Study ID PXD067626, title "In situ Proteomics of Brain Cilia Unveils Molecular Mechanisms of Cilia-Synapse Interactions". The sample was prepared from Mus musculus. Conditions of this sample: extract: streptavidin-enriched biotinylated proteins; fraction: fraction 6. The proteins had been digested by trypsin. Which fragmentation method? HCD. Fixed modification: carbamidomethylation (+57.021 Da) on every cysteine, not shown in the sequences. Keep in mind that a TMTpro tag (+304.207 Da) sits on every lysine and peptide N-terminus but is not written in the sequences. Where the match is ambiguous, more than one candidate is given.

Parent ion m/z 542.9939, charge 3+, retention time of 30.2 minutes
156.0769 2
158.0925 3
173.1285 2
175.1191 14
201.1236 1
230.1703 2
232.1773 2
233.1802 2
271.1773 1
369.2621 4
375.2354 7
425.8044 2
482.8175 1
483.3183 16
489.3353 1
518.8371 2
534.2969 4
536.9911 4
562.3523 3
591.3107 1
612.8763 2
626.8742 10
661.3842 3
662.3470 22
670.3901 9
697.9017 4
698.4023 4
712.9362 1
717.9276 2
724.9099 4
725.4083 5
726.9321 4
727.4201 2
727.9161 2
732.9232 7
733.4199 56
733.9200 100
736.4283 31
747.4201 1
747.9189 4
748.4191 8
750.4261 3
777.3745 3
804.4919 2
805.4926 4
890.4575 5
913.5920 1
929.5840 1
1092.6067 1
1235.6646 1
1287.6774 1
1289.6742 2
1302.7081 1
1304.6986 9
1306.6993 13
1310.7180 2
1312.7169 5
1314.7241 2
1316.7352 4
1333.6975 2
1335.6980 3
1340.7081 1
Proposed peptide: KLDASESLR
Certainty: firm
Molecular formula: C58[13C]14H125N15[15N]4O22 | Monoisotopic mass: 1625.9598 Da | Explained intensity: 27% | Backbone bonds with an ion: 8 of 8 | Termini: one end was not made by the enzyme | Stretches of unproven order: none
Annotated peaks:
662.3470 → y6
483.3183 → b3++
175.1191 → y1
626.8742 → b6++
670.3901 → b7++
375.2354 → y3
890.4575 → y8
536.9911 → p-H2O+++
369.2621 → b1++
726.9321 → b8++
661.3842 → b7-H2O++
777.3745 → y7
158.0925 → y1-NH3
562.3523 → b5++
717.9276 → b8-H2O++
518.8371 → b4++
425.8044 → b2++
591.3107 → y5
271.1773 → y2-NH3